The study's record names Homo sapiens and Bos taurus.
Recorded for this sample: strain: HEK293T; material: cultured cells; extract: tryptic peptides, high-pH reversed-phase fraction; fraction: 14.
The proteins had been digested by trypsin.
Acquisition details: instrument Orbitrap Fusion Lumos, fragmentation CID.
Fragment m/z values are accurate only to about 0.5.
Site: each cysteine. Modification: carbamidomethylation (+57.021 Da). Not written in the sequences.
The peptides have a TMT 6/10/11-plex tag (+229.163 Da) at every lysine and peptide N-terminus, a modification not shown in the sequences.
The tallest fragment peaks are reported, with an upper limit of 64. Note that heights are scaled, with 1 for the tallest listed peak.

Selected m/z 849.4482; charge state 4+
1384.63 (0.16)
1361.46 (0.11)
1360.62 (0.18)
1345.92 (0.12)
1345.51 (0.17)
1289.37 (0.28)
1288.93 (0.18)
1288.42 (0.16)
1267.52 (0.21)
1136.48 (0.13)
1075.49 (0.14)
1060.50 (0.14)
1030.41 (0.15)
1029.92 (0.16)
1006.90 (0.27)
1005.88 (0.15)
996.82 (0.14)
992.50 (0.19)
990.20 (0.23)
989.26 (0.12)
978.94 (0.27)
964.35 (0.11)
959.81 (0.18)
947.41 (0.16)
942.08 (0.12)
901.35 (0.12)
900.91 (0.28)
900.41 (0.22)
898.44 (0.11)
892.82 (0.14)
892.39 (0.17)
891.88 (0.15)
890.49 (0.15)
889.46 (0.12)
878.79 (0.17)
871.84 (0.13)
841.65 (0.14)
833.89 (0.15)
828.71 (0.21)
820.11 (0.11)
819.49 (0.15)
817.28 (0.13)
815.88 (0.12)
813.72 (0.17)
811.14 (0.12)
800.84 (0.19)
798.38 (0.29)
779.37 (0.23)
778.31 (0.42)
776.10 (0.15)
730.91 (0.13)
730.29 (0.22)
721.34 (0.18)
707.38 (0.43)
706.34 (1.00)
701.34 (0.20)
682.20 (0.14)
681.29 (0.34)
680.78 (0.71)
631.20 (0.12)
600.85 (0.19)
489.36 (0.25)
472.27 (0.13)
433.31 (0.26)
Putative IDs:
  TTGIVMDSGDGVTHTVPIYE[-18.0106]GYALPHAILR, outside chance
Fragment assignments: 472.27 = y4, 489.36 = b3, 701.34 = b5, 706.34 = y6, 707.38 = y6 isotope, 800.84 = b14 2+, 819.49 = y7, 890.49 = y8, 900.91 = b16 2+, 947.41 = b7, 1005.88 = b18 2+, 1288.93 = b23 2+, 1384.63 = y12